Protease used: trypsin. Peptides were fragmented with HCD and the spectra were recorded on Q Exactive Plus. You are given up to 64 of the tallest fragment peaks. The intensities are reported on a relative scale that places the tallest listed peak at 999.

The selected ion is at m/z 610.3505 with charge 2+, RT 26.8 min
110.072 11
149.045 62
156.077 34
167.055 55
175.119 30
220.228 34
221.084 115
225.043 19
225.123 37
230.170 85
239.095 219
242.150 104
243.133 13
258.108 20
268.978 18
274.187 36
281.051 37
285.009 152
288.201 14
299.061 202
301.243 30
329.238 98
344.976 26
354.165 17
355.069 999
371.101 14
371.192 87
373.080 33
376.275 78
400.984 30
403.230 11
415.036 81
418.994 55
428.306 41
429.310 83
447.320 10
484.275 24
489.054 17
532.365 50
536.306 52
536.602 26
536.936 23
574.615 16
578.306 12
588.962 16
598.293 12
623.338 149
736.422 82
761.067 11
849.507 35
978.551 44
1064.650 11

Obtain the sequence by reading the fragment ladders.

Converting the precursor at m/z 610.3505 (2+) to neutral mass gives 1218.686 Da.

y ions, from the C-terminus, starting at water plus a proton (19.018):
y1 376.275: +357.257 = K(+229.16)
y2 536.306: +160.031 = C(+57.02)
y3 623.338: +87.032 = S
y4 736.422: +113.084 = L/I
y5 849.507: +113.085 = L/I
y6 978.551: +129.044 = E
What is left from the last y ion to MH+: 241.14 = a gap (could be L/I + Q, in either order)

The b series goes from the N-terminus, and its starting value is a proton (1.007):
b2 242.150: +241.143 = a gap (could be L/I + Q, in either order)
b3 371.192: +129.042 = E
b4 484.275: +113.083 = L/I

Combined: <241.143>ELLSC(+57.02)K(+229.16). These steps give only the mass of each gap. Leu and Ile weigh the same, so both are written L.

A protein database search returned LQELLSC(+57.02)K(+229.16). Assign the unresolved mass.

Gap 241.143 -> LQ (241.143)
Peptide mass: 1218.684 Da (calculated).

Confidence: 0.99
Explained peaks: 623.338: y_3, 242.150: b_2, 371.192: b_3, 230.170: cleaved tag, 736.422: y_4, 376.275: y_1, 536.306: y_2, 978.551: y_6, 225.123: b_2-NH3, 849.507: y_5, 484.275: b_4, 354.165: b_3-NH3